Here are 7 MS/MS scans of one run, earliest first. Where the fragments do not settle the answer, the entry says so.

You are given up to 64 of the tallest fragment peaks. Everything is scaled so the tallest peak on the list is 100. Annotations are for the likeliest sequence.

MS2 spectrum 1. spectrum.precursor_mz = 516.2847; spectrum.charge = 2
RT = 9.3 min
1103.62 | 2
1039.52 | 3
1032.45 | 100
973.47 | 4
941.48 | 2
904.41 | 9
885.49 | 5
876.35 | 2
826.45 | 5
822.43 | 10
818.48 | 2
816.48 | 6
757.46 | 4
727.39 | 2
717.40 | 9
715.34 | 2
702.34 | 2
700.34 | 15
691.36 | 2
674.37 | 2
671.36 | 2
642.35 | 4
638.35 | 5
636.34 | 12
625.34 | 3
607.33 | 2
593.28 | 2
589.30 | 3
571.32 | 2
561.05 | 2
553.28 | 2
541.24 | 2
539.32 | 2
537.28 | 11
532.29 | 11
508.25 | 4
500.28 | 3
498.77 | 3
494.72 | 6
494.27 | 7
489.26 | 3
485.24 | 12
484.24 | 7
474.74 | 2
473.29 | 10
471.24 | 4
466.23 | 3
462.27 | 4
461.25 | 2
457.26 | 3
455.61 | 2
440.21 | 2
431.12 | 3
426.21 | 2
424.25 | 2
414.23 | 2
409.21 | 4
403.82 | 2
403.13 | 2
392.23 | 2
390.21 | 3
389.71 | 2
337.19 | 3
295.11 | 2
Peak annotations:
- 390.21: y3
- 457.26: y8-NH3^2
- 461.25: y4
- 500.28: b4
- 532.29: y5
- 571.32: b5
- 625.34: b6-NH3
- 642.35: b6
- 717.40: y6
- 816.48: y7
Leading candidate: TNVK[Carbamidomethyl]AAWGK
Estimated confidence: possible, 40%
Next best: none

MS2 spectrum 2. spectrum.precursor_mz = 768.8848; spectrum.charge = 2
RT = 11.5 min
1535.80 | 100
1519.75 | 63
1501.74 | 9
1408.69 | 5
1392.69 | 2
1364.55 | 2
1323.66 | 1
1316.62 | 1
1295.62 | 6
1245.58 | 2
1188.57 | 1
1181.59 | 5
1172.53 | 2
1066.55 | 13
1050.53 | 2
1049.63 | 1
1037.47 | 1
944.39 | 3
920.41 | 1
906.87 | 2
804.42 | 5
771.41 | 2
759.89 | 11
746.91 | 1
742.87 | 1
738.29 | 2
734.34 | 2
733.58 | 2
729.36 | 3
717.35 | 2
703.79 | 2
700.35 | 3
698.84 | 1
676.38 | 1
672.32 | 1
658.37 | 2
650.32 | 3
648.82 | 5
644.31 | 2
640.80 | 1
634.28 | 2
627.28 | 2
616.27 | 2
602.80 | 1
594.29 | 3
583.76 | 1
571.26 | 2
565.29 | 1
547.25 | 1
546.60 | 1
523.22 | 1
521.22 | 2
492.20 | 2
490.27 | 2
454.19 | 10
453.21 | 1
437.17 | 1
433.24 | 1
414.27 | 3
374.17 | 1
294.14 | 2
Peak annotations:
- 433.24: y4
- 453.21: b4-H2O
- 454.19: b4-NH3
- 490.27: y5
- 594.29: b10-H2O^2
- 616.27: b5-H2O
- 634.28: b5
- 759.89: precursor-H2O^2
- 804.42: y7
- 1066.55: y9
- 1181.59: y10
- 1295.62: y11
- 1316.62: b11-NH3
- 1408.69: y12
Leading candidate: QINDYVEK[Carbamidomethyl]GTQGK
Estimated confidence: possible, 45%
Next best: QINDYVE[Carbamidomethyl]KGTQGK (unlikely, 30%)
Too few site-determining ions to place the modification firmly.

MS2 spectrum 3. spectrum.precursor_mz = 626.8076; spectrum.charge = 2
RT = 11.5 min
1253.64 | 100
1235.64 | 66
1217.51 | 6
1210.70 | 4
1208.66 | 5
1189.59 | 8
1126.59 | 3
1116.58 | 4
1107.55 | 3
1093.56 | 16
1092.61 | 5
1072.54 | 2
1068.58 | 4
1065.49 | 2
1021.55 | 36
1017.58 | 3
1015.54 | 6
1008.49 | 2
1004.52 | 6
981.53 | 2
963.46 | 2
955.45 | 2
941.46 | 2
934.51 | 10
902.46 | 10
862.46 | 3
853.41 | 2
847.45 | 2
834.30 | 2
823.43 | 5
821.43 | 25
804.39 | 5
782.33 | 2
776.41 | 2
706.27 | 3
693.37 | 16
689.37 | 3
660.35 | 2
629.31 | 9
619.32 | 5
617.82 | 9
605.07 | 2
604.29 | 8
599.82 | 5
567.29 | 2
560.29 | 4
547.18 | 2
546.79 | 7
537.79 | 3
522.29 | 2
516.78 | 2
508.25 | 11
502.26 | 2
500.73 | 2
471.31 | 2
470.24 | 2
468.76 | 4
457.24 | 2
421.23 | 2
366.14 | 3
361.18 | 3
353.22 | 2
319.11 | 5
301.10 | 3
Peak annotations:
- 301.10: b3-H2O
- 319.11: b3
- 361.18: y3
- 502.26: y8-H2O^2
- 508.25: y4
- 537.79: y9-H2O^2
- 546.79: y9^2
- 693.37: y5
- 804.39: y6-NH3
- 821.43: y6
- 934.51: y7
- 1004.52: y8-NH3
- 1021.55: y8
Leading candidate: C[Carbamidomethyl]ASLQK[Carbamidomethyl]FGER
Estimated confidence: unlikely, 35%
Next best: C[Carbamidomethyl]ASIQK[Carbamidomethyl]FGER (unlikely, 35%)
The sequence fits with Ile and with Leu.

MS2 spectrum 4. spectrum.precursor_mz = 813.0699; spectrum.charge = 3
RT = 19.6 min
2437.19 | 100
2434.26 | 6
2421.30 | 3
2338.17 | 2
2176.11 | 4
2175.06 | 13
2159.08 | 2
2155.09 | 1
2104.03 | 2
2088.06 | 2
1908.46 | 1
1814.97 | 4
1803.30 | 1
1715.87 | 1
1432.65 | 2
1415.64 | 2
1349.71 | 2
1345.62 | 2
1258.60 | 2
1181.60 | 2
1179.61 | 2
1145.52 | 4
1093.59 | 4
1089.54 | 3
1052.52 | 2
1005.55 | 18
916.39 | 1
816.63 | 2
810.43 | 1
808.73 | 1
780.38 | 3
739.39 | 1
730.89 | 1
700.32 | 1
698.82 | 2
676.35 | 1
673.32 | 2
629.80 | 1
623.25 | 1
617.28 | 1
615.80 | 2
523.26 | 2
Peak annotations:
- 523.26: y4
- 623.25: b5
- 629.80: b11^2
- 673.32: b12^2
- 730.89: y13-NH3^2
- 739.39: y13^2
- 1005.55: y8
- 1052.52: y18^2
- 1145.52: b10
- 1179.61: y10
- 1258.60: b11
- 1345.62: b12
- 1349.71: y12
- 1415.64: b13-NH3
- 1432.65: b13
- 1715.87: y15
- 1814.97: y16
- 2104.03: y18
- 2175.06: y19
- 2338.17: y20
- 2437.19: precursor
Leading candidate: VYAC[Carbamidomethyl]EVTHQGLSSPVTK[Carbamidomethyl]SFNR
Estimated confidence: likely, 70%
Next best: none

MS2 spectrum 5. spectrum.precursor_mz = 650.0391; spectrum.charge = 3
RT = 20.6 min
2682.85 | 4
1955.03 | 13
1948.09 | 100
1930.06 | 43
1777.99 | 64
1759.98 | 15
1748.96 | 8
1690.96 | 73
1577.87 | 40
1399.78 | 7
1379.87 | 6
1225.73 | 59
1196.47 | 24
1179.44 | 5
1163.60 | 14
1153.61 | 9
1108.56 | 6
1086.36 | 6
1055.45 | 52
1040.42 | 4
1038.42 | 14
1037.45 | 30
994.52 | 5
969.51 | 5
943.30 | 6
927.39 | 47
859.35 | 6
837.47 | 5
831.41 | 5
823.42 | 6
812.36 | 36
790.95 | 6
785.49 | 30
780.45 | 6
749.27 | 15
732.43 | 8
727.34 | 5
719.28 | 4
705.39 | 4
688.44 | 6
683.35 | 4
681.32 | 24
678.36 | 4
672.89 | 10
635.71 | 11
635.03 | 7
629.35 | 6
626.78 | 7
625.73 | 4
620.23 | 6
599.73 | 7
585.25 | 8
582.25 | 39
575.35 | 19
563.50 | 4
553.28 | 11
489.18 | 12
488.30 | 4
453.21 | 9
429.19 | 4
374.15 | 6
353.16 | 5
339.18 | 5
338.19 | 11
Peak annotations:
- 575.35: y5
- 672.89: y12-H2O^2
- 688.44: y6
- 732.43: y13^2
- 785.49: y7
- 837.47: y15-NH3^2
- 1225.73: y11
- 1577.87: y14
- 1690.96: y15
- 1759.98: y16-H2O
- 1777.99: y16
- 1948.09: precursor
Leading candidate: [Carbamidomethyl]-LSINTHPSQKPLSITVR
Estimated confidence: likely, 80%
Next best: none

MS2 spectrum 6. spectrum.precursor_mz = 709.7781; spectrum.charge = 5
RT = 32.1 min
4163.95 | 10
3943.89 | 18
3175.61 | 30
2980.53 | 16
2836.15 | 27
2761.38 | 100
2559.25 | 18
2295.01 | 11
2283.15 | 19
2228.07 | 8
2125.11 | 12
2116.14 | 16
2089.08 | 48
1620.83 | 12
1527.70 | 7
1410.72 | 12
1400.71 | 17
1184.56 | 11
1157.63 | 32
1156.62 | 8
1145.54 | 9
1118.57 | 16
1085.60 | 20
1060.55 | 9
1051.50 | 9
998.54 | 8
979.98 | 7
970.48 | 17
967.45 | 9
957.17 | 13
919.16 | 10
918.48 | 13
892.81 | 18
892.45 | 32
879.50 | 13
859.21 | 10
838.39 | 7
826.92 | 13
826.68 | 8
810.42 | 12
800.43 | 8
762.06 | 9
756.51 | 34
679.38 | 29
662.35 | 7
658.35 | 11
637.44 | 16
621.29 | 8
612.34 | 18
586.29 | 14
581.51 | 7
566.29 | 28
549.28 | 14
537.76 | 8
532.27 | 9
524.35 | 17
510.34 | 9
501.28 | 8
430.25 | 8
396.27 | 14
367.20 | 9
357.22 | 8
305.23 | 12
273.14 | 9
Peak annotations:
- 367.20: y3
- 566.29: y5
- 637.44: b6
- 662.35: y6-NH3
- 679.38: y6
- 810.42: y15^2
- 879.50: y8
- 918.48: b24^3
- 1060.55: b18-H2O^2
- 2089.08: y19
- 2283.15: y20
- 2761.38: y24
- 3175.61: y28
Leading candidate: LKKPVAFSDYIH[Carbamidomethyl]PVC[Carbamidomethyl]LPDRETAASLLQAGYK
Estimated confidence: unlikely, 25%
Next best: LKKPVAFSD[Carbamidomethyl]YIHPVC[Carbamidomethyl]LPDRETAASLLQAGYK (unlikely, 5%)
Too few site-determining ions to place the modification firmly.

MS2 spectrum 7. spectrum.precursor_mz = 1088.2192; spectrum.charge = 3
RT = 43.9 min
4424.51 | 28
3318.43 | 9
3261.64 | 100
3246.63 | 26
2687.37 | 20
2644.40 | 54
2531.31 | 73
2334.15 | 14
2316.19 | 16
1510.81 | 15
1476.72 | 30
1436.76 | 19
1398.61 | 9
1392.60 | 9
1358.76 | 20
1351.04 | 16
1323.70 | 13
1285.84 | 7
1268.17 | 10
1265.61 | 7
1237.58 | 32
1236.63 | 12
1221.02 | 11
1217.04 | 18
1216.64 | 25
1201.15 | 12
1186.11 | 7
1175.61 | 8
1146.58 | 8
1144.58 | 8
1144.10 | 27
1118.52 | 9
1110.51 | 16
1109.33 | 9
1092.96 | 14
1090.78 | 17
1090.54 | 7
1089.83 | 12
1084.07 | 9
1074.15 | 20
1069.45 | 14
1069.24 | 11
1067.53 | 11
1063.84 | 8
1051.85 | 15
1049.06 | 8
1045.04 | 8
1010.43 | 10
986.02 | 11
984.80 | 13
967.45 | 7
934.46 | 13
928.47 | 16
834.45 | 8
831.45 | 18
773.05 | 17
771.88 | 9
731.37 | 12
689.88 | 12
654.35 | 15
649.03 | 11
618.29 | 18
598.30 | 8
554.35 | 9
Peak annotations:
- 618.29: b5
- 654.35: y13-H2O^2
- 731.37: b6
- 834.45: y15^2
- 1049.06: y19^2
- 1090.54: y20-H2O^2
- 1216.64: y22^2
- 2316.19: b20-NH3
- 2531.31: y23
- 2644.40: y24
Leading candidate: DQFNLIVFSTEATQWRPSLVPASAENVNK via the M+1 peak
Estimated confidence: unlikely, 25%
Next best: DQFN[Deamidated]LIVFSTEATQWRPSLVPASAENVNK (unlikely, 5%)
The extra dalton could be deamidation or an isotope peak.

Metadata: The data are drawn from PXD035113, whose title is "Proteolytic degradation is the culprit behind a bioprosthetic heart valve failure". The sample is from Homo sapiens. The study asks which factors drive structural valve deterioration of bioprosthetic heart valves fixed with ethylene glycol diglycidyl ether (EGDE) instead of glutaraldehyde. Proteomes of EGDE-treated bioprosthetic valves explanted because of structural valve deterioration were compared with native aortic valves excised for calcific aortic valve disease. The sample was digested using trypsin. Instrument: maXis.